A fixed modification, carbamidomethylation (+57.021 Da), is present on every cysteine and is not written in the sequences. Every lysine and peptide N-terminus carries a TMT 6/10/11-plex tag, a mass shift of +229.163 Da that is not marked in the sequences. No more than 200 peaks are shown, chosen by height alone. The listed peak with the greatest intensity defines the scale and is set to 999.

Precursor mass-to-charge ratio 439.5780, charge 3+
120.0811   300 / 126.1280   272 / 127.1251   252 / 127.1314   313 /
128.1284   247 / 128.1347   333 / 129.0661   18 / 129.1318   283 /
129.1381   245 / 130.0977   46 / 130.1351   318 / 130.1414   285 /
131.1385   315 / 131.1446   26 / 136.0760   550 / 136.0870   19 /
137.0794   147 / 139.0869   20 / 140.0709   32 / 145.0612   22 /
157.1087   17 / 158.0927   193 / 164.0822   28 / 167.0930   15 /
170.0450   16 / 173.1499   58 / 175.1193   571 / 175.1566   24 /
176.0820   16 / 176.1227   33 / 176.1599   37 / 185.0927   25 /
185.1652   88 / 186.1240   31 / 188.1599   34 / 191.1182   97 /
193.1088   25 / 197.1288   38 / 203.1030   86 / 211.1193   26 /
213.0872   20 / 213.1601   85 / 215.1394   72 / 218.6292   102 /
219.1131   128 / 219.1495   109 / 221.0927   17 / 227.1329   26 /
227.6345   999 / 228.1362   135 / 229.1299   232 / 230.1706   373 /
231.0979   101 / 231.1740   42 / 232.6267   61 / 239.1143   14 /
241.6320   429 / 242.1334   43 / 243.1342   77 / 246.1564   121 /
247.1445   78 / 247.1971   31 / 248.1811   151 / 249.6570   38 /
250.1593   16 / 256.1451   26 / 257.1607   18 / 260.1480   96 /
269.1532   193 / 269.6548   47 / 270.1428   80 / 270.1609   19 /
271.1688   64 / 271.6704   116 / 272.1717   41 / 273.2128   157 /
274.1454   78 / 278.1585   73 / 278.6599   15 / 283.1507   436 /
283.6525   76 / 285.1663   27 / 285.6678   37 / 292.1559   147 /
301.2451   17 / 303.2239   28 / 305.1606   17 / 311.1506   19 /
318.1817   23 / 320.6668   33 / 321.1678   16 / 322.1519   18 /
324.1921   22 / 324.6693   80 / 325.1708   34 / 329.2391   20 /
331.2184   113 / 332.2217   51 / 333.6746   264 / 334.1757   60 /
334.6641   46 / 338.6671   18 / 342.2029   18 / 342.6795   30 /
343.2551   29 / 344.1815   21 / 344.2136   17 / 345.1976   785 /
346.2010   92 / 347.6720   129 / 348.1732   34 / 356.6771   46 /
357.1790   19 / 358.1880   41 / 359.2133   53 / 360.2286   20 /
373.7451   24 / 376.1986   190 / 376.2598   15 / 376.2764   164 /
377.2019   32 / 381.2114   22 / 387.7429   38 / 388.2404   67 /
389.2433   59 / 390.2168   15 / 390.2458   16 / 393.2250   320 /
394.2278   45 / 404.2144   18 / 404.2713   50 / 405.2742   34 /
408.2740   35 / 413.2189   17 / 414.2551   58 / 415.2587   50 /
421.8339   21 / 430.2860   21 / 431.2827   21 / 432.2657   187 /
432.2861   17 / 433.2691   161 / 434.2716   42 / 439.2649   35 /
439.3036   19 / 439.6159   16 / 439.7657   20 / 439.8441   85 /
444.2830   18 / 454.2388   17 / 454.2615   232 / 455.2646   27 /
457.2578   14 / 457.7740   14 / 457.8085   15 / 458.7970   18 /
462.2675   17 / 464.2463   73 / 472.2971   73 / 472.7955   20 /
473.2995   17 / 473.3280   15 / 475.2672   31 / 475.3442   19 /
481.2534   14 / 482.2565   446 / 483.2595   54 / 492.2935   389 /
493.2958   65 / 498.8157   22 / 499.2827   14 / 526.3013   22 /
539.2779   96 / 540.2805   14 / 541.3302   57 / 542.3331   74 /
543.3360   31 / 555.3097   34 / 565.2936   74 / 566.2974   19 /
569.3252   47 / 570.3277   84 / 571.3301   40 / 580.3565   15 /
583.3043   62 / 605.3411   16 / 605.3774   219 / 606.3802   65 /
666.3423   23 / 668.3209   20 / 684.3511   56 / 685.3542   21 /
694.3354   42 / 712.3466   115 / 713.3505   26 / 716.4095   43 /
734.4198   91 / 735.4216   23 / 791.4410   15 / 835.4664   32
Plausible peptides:
1. DHTEIVFAR, 0.99
Mass error: +2.6 ppm
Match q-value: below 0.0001
From protein: Sodium/potassium-transporting ATPase subunit alpha-2 (Atp1a2, Q6PIE5)
Organism: Mus musculus
Ions assigned: 345.1976 b1 | 175.1193 y1 | 482.2565 b2 | 283.1507 b3-H2O++ | 241.6320 b2++ | 492.2935 y4 | 230.1706 whole tag | 128.1347 reporter | 393.2250 y3 | 130.1351 reporter | 131.1385 reporter | 127.1314 reporter | 120.0811 imm(F) | 130.1414 reporter | 129.1318 reporter | 126.1280 reporter | 127.1251 reporter | 128.1284 reporter | 129.1381 reporter | 454.2615 a2 | 229.1299 y2-NH3 | 605.3774 y5 | 158.0927 y1-NH3 | 376.1986 y3-NH3 | 292.1559 b3++ | 347.6720 b4-H2O++ | 219.1131 int. FA | 246.1564 y2 | 712.3466 b4 | 219.1495 int. VF-CO | 231.0979 int. TE | 191.1182 int. FA-CO | 346.2010 b1 M+1 | 734.4198 y6 | 185.1652 int. IV-CO | 203.1030 int. TE-CO | 213.1601 int. IV | 247.1445 int. VF | 243.1342 int. EI | 283.6525 b3-H2O++ M+1 | 565.2936 b3-H2O | 464.2463 b2-H2O | 215.1394 int. EI-CO | 493.2958 y4 M+1 | 606.3802 y5 M+1 | 583.3043 b3 | 232.6267 b2-H2O++ | 684.3511 a4 | 483.2595 b2 M+1 | 356.6771 b4++ | 394.2278 y3 M+1 | 242.1334 b2++ M+1 | 716.4095 y6-H2O | 231.1740 whole tag M+1 | 694.3354 b4-H2O | 348.1732 b4-H2O++ M+1 | 555.3097 a3 | 176.1227 y1 M+1 | 377.2019 y3-NH3 M+1 | 835.4664 y7 | 475.2672 y4-NH3 | 455.2646 a2 M+1 | 211.1193 int. HT-CO | 713.3505 b4 M+1 | 131.1446 reporter | 735.4216 y6 M+1 | 318.1817 int. VFA | 324.1921 int. EIV-H2O | 344.1815 int. TEI | 685.3542 a4 M+1 | 213.0872 int. TE-H2O | 360.2286 int. IVF | 357.1790 b4++ M+1 | 566.2974 b3-H2O M+1 | 342.2029 int. EIV | 404.2144 b5-H2O++ | 157.1087 y1-H2O | 413.2189 b5++ | 239.1143 int. HT

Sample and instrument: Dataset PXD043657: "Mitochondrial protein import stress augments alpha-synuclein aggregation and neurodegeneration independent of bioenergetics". Source organism: Mus musculus. Sample details: material: spinal cord, Triton X-100 insoluble fraction; extract: 0.5% Triton X-100 insoluble fraction. The protease here was trypsin. These spectra were measured on Orbitrap Fusion Lumos.